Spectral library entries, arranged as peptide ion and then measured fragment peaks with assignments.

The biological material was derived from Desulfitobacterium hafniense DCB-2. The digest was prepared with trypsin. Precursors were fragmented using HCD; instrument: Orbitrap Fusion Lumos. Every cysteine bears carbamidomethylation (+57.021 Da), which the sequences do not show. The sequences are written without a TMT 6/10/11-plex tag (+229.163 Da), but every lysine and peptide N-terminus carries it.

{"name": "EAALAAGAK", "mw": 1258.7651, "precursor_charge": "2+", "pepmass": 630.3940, "mzs": [110.07, 136.08, 173.15, 175.16, 176.16, 178.25, 186.15, 188.16, 188.17, 230.17, 230.18, 243.11, 248.18, 248.64, 331.22, 359.21, 376.28, 386.26, 402.26, 427.23, 430.25, 447.32, 473.29, 475.35, 476.75, 478.21, 496.28, 501.29, 504.34, 515.34, 543.34, 575.37, 586.38, 601.33, 603.41, 614.37, 621.39, 621.88, 646.41, 657.38, 657.42, 674.41, 685.41, 700.42, 717.45, 756.45, 757.45, 759.50, 785.44, 813.47, 830.53, 856.51, 884.51, 901.57, 902.52, 953.49, 1012.60, 1030.61, 1083.64, 1084.63, 1087.64, 1101.65, 1102.65, 1104.66], "intensities": [13, 4, 4, 4, 7, 15, 5, 9, 3, 100, 4, 5, 3, 3, 31, 59, 50, 4, 19, 3, 64, 5, 7, 21, 9, 4, 5, 34, 15, 8, 24, 14, 9, 4, 12, 22, 7, 14, 16, 27, 3, 9, 19, 3, 20, 9, 10, 11, 30, 7, 26, 5, 20, 32, 6, 3, 3, 19, 3, 9, 9, 56, 71, 37], "label": ["", "", "", "", "", "", "", "", "", "cleaved tag", "", "", "", "", "a1", "b1", "y1", "", "a2", "", "b2", "y2", "a3", "", "", "", "", "b3", "y3", "", "", "y4", "a4", "", "", "b4", "prec-H2O++", "prec-NH3++", "y5", "", "a5", "", "b5", "", "", "b6", "", "y6", "", "b7", "y7", "a8", "b8", "y8", "", "", "", "", "", "", "", "", "", ""]}
Confidence: 0.95

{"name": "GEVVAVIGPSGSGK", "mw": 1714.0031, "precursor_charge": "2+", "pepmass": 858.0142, "mzs": [152.73, 155.12, 171.11, 175.12, 176.16, 178.25, 183.15, 186.15, 188.16, 189.88, 211.15, 230.17, 230.18, 242.11, 259.20, 270.18, 287.19, 326.77, 336.84, 338.30, 340.19, 341.94, 376.28, 388.24, 395.88, 416.24, 433.30, 440.56, 455.13, 487.31, 489.36, 513.32, 514.53, 515.31, 520.33, 538.52, 561.31, 577.35, 586.38, 604.31, 614.37, 657.42, 661.33, 664.39, 685.41, 756.49, 761.44, 784.48, 794.46, 800.45, 818.46, 827.97, 897.56, 913.54, 931.54, 951.57, 954.59, 1030.61, 1101.65, 1200.71, 1207.72, 1304.42, 1407.85, 1556.88], "intensities": [3, 3, 3, 3, 4, 39, 3, 5, 7, 3, 3, 71, 6, 3, 4, 6, 12, 3, 3, 3, 3, 3, 14, 26, 3, 71, 13, 3, 3, 30, 3, 3, 3, 61, 7, 3, 4, 16, 16, 4, 71, 6, 3, 8, 100, 12, 25, 61, 4, 6, 71, 5, 17, 4, 30, 4, 8, 14, 13, 5, 3, 3, 3, 5], "label": ["", "", "int. VA", "", "", "", "", "", "", "", "", "cleaved tag", "", "int. GPS", "a1", "int. VVA", "b1", "", "", "", "", "", "y1", "a2", "", "b2", "y2", "", "", "a3", "", "", "", "b3", "y3", "", "", "y4", "a4", "", "b4", "a5", "", "y5", "b5", "a6", "y6", "b6", "", "y7-H2O", "y7", "", "b7", "y8-H2O", "y8", "", "b8", "y9", "y10", "y11", "", "", "", ""]}
Confidence: 0.99